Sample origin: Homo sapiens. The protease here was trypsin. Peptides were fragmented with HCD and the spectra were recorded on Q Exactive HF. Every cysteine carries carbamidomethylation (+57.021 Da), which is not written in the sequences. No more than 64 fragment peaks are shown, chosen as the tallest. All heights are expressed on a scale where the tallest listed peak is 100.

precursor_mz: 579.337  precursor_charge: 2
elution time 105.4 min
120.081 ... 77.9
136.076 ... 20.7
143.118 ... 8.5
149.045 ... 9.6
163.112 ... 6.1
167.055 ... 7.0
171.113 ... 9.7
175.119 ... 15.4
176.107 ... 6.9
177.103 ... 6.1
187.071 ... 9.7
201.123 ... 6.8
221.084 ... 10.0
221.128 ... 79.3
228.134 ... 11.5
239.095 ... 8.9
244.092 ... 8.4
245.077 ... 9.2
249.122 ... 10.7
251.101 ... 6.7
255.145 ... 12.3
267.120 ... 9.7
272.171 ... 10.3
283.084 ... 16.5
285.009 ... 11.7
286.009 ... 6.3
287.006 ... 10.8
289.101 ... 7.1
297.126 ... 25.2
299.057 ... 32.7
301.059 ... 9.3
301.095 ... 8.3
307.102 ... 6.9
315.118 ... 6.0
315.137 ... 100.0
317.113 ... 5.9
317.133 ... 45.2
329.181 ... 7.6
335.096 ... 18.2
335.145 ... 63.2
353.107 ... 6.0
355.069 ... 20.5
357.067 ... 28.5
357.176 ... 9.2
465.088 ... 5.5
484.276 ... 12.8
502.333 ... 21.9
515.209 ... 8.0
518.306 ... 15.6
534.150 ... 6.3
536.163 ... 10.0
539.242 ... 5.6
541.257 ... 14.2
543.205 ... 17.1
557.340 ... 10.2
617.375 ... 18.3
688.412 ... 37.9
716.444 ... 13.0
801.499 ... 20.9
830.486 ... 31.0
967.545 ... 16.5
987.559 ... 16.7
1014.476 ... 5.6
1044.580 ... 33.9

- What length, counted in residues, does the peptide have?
  It contains 10 residues.

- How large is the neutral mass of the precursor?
  M = (m/z − 1.00728) × 2 = 1156.659 Da.

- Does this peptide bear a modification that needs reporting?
  Modifications to report: none.

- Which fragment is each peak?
  175.119 (y1 +R); 502.333 (y4 +TIL); 688.412 (y5 +W); 801.499 (y6 +L); 987.559 (y8 +GE); 1044.580 (y9 +G); 171.113 (b2 +LG); 228.134 (b3 +G); 357.176 (b4 +E); 143.118 (a2); 329.181 (a4)

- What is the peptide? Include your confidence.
  LGGELWTILR (99%)